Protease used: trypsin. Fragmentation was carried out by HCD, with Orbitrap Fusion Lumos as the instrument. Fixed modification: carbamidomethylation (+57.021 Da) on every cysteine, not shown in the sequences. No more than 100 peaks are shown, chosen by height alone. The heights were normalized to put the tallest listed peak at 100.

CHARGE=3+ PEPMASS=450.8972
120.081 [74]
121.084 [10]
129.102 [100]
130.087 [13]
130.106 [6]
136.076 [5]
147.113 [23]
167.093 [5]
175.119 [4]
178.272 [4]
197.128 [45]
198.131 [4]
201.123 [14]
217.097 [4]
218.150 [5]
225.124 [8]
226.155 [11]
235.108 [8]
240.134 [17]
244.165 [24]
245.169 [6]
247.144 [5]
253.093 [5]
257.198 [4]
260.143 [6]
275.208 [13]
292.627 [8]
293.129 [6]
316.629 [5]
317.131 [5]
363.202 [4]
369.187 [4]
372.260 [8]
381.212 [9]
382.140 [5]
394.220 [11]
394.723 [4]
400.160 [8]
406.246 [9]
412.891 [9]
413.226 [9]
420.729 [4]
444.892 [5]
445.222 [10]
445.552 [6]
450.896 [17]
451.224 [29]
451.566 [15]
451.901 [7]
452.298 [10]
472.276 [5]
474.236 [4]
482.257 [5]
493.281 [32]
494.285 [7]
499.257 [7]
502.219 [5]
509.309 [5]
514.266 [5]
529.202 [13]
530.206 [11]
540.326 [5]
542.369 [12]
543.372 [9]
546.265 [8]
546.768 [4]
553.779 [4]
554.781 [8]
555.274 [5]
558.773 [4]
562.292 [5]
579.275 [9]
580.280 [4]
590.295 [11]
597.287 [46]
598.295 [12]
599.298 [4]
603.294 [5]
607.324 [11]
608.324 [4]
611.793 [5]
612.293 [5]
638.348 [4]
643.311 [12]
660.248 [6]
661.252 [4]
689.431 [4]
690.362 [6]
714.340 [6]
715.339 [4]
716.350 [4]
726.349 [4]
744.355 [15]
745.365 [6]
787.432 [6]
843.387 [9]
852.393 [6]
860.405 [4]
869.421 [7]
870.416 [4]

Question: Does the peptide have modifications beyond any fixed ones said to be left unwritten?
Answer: Yes. To report: cyclisation to pyroglutamate on the N-terminus.

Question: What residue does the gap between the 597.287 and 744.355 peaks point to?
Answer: The match is phenylalanine (F): gap 147.068, residue mass 147.068.

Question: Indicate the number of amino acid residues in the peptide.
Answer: 11 residues long.

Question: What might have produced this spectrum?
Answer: (-17.03)-QLEKDFNSMKK [99%]

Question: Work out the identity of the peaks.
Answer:
mz,ion
120.081,imm(F)
121.084,imm(F) isotope
129.102,y1-H2O
130.087,y1-NH3
130.106,y1-H2O isotope
147.113,y1
197.128,a2
198.131,a2 isotope
225.124,b2
247.144,y4(2+)
257.198,y2-H2O
260.143,int MK
275.208,y2
369.187,y6-NH3(2+)
406.246,y3
444.892,p-H2O(3+)
445.222,p-NH3(3+)
450.896,p(3+)
482.257,b4
493.281,y4
494.285,y4 isotope
499.257,y8(2+)
554.781,y9-H2O(2+)
555.274,y9-NH3(2+)
579.275,b5-H2O
580.280,b5-H2O isotope
590.295,y5-NH3
597.287,b5
598.295,b5 isotope
599.298,b5 2nd isotope
607.324,y5
608.324,y5 isotope
726.349,b6-H2O
744.355,b6
745.365,b6 isotope
852.393,y7-NH3
869.421,y7
Probably co-isolated: FDHEMFGLKPK [z=3] - y2 244.165, y3 372.260, b3 400.160, b4 529.202, y5 542.369, b5 660.248, y6 689.431